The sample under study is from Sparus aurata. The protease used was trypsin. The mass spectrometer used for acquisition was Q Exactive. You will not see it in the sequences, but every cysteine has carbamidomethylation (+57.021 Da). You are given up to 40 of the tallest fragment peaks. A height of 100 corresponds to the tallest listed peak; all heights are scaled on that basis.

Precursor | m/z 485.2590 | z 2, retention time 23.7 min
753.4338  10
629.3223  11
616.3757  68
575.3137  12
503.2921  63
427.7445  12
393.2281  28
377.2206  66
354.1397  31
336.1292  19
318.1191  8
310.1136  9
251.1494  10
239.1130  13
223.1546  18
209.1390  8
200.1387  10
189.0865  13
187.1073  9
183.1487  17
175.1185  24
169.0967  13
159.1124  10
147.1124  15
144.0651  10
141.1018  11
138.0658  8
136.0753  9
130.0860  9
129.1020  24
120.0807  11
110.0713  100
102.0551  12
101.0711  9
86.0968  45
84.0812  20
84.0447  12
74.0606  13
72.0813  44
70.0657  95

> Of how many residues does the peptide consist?
8 amino acid residues.

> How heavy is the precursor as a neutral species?
968.503 Da, which is the difference m/z − 1.00728 multiplied by 2.

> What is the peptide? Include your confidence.
DTHITNLR
Confidence in the match: 99%

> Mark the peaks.
imm. T at 74.0606; imm. L/I at 86.0968; imm. H at 110.0713; y1 at 175.1185; a2 at 189.0865; HI-28 internal at 223.1546; TH internal at 239.1130; HI internal at 251.1494; b3-18 at 336.1292; b3 at 354.1397; y6^2+ at 377.2206; y7^2+ at 427.7445; y4 at 503.2921; y5 at 616.3757; y6 at 753.4338

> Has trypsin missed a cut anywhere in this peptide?
No, none.